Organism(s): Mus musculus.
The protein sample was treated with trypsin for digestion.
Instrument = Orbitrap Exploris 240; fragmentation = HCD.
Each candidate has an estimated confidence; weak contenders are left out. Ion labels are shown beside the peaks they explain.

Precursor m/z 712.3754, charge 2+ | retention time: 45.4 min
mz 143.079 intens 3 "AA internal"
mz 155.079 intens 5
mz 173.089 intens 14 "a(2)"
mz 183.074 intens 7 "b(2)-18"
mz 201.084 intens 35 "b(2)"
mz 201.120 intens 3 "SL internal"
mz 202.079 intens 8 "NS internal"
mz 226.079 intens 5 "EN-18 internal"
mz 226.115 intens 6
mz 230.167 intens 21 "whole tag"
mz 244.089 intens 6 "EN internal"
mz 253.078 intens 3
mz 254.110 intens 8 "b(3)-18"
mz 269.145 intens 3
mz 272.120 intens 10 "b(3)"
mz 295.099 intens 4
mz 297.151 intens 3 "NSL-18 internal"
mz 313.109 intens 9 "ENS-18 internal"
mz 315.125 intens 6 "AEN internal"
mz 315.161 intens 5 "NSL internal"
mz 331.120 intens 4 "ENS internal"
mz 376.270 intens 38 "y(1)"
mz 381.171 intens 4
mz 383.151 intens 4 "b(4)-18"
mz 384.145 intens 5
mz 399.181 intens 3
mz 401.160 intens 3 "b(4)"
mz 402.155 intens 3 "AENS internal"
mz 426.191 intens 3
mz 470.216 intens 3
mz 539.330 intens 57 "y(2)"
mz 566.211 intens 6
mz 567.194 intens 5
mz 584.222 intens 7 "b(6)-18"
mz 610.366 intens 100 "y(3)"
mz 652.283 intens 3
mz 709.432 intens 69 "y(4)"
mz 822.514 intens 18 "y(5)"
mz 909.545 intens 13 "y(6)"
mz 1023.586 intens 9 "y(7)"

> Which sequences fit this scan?
EAAENSLVAYK[+229.1629], probability 99%

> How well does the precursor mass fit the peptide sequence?
The computed m/z is 712.3852; the error is therefore -13.7 ppm.

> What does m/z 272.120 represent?
At m/z 272.120: b(3), corresponding to the first 3 residues (EAA), charge 1+.